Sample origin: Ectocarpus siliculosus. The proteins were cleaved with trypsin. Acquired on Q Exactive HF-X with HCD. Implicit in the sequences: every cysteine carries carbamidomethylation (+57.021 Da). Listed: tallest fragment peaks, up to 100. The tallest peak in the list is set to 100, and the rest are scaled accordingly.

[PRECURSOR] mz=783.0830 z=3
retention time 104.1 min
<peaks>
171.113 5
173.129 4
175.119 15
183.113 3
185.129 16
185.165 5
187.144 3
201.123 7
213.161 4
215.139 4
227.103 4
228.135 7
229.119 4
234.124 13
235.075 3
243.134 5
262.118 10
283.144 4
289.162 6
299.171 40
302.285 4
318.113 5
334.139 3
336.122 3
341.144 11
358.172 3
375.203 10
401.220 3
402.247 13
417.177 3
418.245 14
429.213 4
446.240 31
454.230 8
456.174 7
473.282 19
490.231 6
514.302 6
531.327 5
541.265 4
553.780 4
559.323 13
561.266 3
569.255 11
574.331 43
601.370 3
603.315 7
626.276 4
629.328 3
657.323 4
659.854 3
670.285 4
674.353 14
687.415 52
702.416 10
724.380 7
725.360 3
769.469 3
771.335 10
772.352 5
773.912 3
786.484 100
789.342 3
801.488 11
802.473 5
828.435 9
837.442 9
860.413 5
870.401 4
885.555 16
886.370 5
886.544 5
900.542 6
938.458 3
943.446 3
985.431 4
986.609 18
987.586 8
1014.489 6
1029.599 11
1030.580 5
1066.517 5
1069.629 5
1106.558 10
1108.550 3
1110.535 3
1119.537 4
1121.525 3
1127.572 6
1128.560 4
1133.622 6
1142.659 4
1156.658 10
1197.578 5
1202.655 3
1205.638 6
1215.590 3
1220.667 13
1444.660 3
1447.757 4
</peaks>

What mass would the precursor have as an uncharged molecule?
2346.227 Da. Working: subtract the proton mass 1.00728 from the m/z, then multiply by 3.

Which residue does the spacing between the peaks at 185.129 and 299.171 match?
Peak-to-peak difference 114.042; matches asparagine (N), residue mass 114.043.

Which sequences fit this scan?
ALNFIDPENLSM[Oxidation]TVVLTALNR, 99%

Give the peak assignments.
internal LS-CO 173.129, y1 175.119, internal LS-H2O 183.113, b2 185.129, internal VL-CO 185.165, internal LT-CO 187.144, internal LS 201.123, internal VL 213.161, internal LT 215.139, internal PE 227.103, internal LN 228.135, internal ID 229.119, internal NF-CO 234.124, internal SM[Oxidation] 235.075, internal NF 262.118, y2 289.162, b3 299.171, internal SM[Oxidation]T-H2O 318.113, internal SM[Oxidation]T 336.122, internal PEN 341.144, internal LNF 375.203, y3 402.247, a4 418.245, b4-NH3 429.213, b4 446.240, internal PENL 454.230, internal DPEN 456.174, y4 473.282, internal NFID 490.231, a5 531.327, internal PENLS 541.265, b5 559.323, y5 574.331, b6-NH3 657.323, b6 674.353, y6 687.415, y7 786.484, y15++ 837.442, y8 885.555, b9 1014.489, y10-CH4SO 1069.629, b10 1127.572, b11-NH3 1197.578, y11-H2O 1202.655, y11 1220.667

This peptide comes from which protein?
Amine oxidase (PDS, D8LPN3), residues 277 to 297.

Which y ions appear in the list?
y1, y2, y3, y4, y5, y6, y7, y8, y11 and y15.

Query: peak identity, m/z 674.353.
The identity of the m/z 674.353 peak is b6: the first 6 residues (ALNFID), charge 1+.